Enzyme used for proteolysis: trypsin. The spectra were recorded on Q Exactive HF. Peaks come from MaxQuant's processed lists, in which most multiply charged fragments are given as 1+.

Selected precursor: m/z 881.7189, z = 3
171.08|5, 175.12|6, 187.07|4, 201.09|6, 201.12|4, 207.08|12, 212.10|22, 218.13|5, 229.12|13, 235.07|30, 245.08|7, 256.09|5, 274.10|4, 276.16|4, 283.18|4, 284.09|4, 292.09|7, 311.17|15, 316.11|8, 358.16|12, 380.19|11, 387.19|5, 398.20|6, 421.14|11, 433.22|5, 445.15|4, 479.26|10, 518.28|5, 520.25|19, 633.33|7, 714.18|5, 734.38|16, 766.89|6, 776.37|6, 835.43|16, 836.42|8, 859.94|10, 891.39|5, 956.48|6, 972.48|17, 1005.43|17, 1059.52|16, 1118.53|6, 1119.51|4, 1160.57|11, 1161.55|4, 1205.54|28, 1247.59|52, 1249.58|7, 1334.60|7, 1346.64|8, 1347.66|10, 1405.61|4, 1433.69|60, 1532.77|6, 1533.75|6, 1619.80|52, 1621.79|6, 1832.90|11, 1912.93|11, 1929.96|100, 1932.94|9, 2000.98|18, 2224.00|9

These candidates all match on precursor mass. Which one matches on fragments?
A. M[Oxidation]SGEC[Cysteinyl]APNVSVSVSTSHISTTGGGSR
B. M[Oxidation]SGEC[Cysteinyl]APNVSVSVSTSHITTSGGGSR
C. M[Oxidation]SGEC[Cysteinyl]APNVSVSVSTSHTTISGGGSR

Answer: C, M[Oxidation]SGEC[Cysteinyl]APNVSVSVSTSHTTISGGGSR. Matching the b and y ions to the spectrum gives 20 for A, 21 for B and 23 for C.

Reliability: 90%
Annotated peaks:
* 1929.96 = y20
* 1433.69 = y15
* 1247.59 = y13
* 1619.80 = y17
* 235.07 = b2
* 212.10 = internal PN
* 520.25 = y6
* 2000.98 = y21
* 972.48 = y10
* 1059.52 = y11
* 734.38 = y8
* 835.43 = y9
* 311.17 = internal PNV
* 207.08 = a2
* 1832.90 = y19
* 421.14 = b4
* 1160.57 = y12
* 1912.93 = y20-NH3
* 859.94 = y18++
* 1346.64 = y14
* 292.09 = b3
* 633.33 = y7
* 398.20 = internal PNVS
* 956.48 = y20-H2O++
* 175.12 = y1
* 1532.77 = y16
* 766.89 = y16++
* 714.18 = b6
* 256.09 = internal SGE-H2O
* 171.08 = b2-CH4SO
* 433.22 = y5
* 201.12 = internal IS
* 274.10 = internal SGE
* 187.07 = internal GE